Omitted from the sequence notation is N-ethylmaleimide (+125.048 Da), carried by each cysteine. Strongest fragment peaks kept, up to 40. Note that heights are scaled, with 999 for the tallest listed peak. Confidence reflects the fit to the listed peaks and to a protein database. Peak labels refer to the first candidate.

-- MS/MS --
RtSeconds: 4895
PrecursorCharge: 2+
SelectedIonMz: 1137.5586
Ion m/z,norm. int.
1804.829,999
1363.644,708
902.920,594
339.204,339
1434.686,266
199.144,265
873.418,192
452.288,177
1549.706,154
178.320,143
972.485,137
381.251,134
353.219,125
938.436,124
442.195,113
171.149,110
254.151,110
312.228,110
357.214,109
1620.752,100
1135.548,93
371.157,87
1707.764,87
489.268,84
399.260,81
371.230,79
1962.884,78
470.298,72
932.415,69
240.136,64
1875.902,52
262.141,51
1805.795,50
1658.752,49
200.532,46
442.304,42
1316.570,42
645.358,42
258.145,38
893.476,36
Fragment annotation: 171.15 a2 | 199.14 b2 | 262.14 y2 | 312.23 b3 | 357.21 y3-H2O | 371.16 int PSAD | 371.23 int VISA | 381.25 b4-H2O | 399.26 b4 | 442.20 int PSADA | 442.30 a5 | 452.29 b5-H2O | 470.30 b5 | 489.27 y4 | 645.36 y6 | 873.42 y7 | 893.48 b10-H2O | 902.92 y16^2 | 938.44 y17^2 | 972.49 y8 | 1135.55 y9 | 1363.64 y11 | 1434.69 y12 | 1549.71 y13 | 1620.75 y14 | 1707.76 y15 | 1804.83 y16 | 1962.88 y18
Putative peptide: VVISAPSADAPMYVCGVNLDK (near certain)
Mods: only the fixed ones | Calculated mass: 2273.1072 Da | Precursor mass error: -2.0 ppm | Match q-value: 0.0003 | Stretches of unproven order: P11-M12, G16-V17, N18-L19, D20-K21

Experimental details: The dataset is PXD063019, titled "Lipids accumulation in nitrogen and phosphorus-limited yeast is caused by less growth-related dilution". The study's record names Yarrowia lipolytica and Rhodotorula toruloides. Recorded for this sample: strain: IFO0880; material: cells; method: label-free data-dependent acquisition, Orbitrap Fusion Lumos. The peptides come from proteins digested with trypsin. Fragmentation | HCD.